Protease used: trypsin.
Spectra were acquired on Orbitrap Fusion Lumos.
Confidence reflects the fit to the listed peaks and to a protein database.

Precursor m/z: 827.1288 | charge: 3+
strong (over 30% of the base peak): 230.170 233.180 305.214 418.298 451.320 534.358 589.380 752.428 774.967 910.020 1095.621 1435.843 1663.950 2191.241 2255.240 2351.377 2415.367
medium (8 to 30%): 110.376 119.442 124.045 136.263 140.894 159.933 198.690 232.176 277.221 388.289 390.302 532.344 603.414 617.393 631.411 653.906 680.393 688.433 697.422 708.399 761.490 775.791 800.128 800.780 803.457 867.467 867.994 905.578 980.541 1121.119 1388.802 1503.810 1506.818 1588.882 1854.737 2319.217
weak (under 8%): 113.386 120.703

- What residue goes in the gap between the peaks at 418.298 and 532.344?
  Taking the difference yields 114.046, in agreement with asparagine (N), residue mass 114.043.

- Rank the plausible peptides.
  (tmtpro)-LNVK(tmtpro)NEELDAM(ox)M(ox)K(tmtpro) 99%

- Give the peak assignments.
  451.320 y1; 1663.950 b9; 752.428 y4-CH4SO; 1435.843 b7; 305.214 whole tag; 534.358 y2-CH4SO; 418.298 b1; 774.967 b8 2+; 589.380 b5 2+; 653.906 b6 2+; 532.344 b2; 980.541 y6-CH4SO; 603.414 a3; 867.994 b10 2+; 631.411 b3; 390.302 a1